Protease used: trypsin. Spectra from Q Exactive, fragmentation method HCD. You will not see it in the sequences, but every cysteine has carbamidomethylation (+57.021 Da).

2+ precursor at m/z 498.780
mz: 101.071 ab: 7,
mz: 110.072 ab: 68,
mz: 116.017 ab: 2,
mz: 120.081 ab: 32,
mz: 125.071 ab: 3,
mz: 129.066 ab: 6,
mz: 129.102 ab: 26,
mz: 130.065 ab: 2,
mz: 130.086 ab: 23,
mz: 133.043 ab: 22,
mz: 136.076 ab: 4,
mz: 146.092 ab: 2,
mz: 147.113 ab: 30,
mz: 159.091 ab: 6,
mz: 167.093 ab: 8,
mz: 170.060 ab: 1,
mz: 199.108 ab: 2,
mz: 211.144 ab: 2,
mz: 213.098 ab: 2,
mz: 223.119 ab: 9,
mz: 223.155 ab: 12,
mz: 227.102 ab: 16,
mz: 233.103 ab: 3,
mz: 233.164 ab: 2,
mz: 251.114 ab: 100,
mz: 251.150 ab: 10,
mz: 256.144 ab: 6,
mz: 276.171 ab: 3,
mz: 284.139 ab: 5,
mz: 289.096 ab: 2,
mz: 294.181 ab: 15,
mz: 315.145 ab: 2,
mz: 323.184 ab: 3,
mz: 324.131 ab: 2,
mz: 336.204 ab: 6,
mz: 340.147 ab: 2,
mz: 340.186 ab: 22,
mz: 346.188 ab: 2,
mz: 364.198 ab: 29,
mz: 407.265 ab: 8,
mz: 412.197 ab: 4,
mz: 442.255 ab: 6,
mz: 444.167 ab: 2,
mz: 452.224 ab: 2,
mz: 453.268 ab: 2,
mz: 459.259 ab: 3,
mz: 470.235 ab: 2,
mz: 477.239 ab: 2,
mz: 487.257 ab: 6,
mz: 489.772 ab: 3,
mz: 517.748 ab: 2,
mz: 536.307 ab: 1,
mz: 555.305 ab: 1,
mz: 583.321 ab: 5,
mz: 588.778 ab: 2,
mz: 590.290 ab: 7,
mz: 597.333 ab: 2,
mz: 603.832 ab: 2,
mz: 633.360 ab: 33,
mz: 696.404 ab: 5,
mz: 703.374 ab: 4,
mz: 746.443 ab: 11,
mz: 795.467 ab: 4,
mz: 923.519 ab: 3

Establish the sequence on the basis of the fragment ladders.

The precursor ion (m/z 498.780, charge 2+) has a neutral mass of 995.545 Da.

y series read C-terminus first; origin at water plus a proton (19.018):
y1 147.113: +128.095 = K
y2 294.181: +147.068 = F
y3 407.265: +113.084 = L/I
y4 536.307: +129.042 = E
y5 633.360: +97.053 = P
y6 746.443: +113.083 = L/I
The gap from the last y ion to the whole peptide (MH+) is 250.11, which corresponds to tentatively S + Y, order unknown

b series, N-terminal end first, starting from the mass of a proton (1.007):
b2 251.114: +250.107 = tentatively S + Y, order unknown
b3 364.198: +113.084 = L/I
b5 590.290: +226.092 = tentatively E + P, order unknown
b6 703.374: +113.084 = L/I
From the last b ion to the whole peptide (MH+, less water): 275.17 = tentatively F + K, order unknown

Sequence with mass gaps: <250.107>LPELFK. Mass does not tell L from I, so L stands for either.

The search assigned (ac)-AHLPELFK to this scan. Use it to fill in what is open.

- (ac)-AH: calculated 250.107, observed 250.107
Peptide mass: 995.544 Da (calculated).

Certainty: 0.99
Interpreted peaks: 110.072 imm H | 120.081 imm F | 129.102 y1-H2O | 130.086 y1-NH3 | 147.113 y1 | 199.108 internal-PE-CO | 211.144 internal-LP | 223.119 a2 | 223.155 internal-HL-CO | 227.102 internal-PE | 233.103 b2-H2O | 251.114 b2 | 251.150 internal-HL | 276.171 y2-H2O | 294.181 y2 | 336.204 a3 | 340.186 internal-LPE | 346.188 b3-H2O | 364.198 b3 | 407.265 y3 | 442.255 y7++ | 453.268 internal-LPEL | 487.257 internal-PELF | 489.772 p-H2O++ | 536.307 y4 | 590.290 b5 | 633.360 y5 | 703.374 b6 | 746.443 y6